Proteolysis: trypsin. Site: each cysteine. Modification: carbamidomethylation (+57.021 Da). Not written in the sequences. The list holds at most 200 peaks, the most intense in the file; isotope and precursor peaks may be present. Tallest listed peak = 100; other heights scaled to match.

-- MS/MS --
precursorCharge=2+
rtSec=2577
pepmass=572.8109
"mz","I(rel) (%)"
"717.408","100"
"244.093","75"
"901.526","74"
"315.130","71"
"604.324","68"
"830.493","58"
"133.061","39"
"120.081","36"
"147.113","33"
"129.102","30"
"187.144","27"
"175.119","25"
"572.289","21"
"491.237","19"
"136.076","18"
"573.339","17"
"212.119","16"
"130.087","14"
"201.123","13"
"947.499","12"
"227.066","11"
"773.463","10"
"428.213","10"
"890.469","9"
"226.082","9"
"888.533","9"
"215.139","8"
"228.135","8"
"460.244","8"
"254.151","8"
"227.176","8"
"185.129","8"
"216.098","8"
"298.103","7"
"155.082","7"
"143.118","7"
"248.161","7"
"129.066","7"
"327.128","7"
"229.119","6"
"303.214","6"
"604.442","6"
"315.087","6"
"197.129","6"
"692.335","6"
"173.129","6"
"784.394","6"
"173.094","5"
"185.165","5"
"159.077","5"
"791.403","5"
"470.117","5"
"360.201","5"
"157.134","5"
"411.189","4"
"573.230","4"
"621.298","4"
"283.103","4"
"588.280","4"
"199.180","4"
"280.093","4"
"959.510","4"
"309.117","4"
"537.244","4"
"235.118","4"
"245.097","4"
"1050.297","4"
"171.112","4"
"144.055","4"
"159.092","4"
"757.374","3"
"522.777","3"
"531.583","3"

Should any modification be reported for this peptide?
None to report.

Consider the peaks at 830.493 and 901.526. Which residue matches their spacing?
The separation is 71.033, consistent with alanine (A) at residue mass 71.037.

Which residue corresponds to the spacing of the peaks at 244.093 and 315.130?
The gap comes to 71.037. The residue that fits is alanine (A), residue mass 71.037.

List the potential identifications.
DQALILMNAR 0.99

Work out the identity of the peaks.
{"717.408": "y6", "244.093": "b2", "901.526": "y8", "315.130": "b3", "604.324": "y5", "830.493": "y7", "175.119": "y1", "491.237": "y4", "227.066": "b2-NH3", "428.213": "b4", "226.082": "b2-H2O", "227.176": "LI internal", "185.129": "AL internal", "216.098": "a2", "298.103": "b3-NH3", "360.201": "y3", "157.134": "AL-CO internal", "411.189": "b4-NH3", "199.180": "LI-CO internal", "245.097": "b2 iso1"}